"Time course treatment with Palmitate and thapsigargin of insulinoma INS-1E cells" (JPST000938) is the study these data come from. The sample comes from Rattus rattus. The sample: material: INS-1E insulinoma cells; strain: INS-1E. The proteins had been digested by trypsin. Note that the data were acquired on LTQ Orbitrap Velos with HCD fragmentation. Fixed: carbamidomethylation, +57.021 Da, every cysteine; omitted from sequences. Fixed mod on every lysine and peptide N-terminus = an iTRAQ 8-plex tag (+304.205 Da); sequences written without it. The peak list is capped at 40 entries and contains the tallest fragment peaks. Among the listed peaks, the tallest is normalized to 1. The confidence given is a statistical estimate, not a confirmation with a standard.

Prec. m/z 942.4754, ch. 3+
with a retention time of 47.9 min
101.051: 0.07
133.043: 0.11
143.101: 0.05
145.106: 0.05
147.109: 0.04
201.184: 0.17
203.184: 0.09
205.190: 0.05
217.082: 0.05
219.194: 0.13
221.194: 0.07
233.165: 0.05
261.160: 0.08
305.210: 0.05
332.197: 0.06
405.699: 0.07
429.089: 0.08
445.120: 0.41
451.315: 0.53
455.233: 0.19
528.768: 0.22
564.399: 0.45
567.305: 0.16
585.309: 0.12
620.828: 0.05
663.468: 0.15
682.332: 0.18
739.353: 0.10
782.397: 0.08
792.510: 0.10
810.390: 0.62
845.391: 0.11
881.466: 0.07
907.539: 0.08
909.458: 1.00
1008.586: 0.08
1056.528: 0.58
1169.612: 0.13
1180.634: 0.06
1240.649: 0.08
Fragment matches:
m/z 909.458: b6
m/z 810.390: b5
m/z 1056.528: b7
m/z 451.315: y1
m/z 564.399: y2
m/z 682.332: b3
m/z 567.305: b2
m/z 663.468: y3
m/z 1169.612: b8
m/z 133.043: imm C(cam)
m/z 739.353: b4
m/z 792.510: y4
m/z 907.539: y5
m/z 782.397: a5
m/z 1008.586: y6
m/z 1240.649: b9
m/z 261.160: FL internal
m/z 881.466: a6
m/z 1180.634: y8
m/z 332.197: FLA internal
m/z 233.165: FL-CO internal
m/z 217.082: DT internal
m/z 305.210: tag ion
Suggested sequence: FDDGAVFLAACSSGDTDEVLK
P(correct): 0.99
Modifications: only the fixed ones
Formula: C109[13C]14H193N29[15N]2O42S
Mass error: -0.2 ppm
Matched intensity: 71%
Bonds covered: 15 of 20
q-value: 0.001
Source protein: Protein phosphatase 1 regulatory subunit 12A (Ppp1r12a, Q10728)
Location: 38-58
Observed mass: 2824.404 Da